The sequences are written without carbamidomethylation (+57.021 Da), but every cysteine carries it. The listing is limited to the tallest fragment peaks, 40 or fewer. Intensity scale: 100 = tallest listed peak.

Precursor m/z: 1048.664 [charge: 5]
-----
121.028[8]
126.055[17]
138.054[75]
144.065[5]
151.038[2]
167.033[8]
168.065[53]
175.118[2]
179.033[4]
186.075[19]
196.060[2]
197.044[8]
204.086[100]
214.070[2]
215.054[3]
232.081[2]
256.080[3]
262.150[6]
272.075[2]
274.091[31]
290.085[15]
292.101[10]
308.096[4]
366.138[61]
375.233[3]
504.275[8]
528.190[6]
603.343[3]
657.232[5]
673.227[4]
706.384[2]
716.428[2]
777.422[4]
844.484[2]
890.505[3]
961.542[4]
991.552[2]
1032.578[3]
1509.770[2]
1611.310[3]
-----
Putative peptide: VVHAVEAALAAFNAQNN[Glycan:HexNAc4Hex5NeuAc1NeuGc1]GSYFQLVEISR
Certainty: very likely, 90%
Calculated mass: 5238.3033 Da
Intensity explained: 87%
Species: Equus caballus
Residues the ladder does not order: V1-A7, F12-Y20
Matched peaks: 204.086 -> ox HexNAc, 138.054 -> ox HexNAc fragment, 366.138 -> ox HexHexNAc, 168.065 -> ox HexNAc-2H2O, 274.091 -> ox NeuAc-H2O, 186.075 -> ox HexNAc-H2O, 290.085 -> ox NeuGc-H2O, 292.101 -> ox NeuAc, 504.275 -> y4, 262.150 -> y2, 528.190 -> ox Hex2HexNAc, 144.065 -> ox HexNAc fragment, 657.232 -> ox HexHexNAcNeuAc, 777.422 -> b8, 961.542 -> b10, 308.096 -> ox NeuGc, 1611.310 -> Y1^2, 890.505 -> b9, 375.233 -> y3, 603.343 -> y5, 1032.578 -> b11, 1509.770 -> Y0^2, 716.428 -> y6, 991.552 -> y8, 706.384 -> b7, 844.484 -> y7, 175.118 -> y1

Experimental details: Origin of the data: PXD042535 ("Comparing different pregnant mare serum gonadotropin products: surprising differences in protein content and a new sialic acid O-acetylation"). The sample comes from Equus caballus. Proteins were proteolysed with trypsin. The instrument was Q Exactive.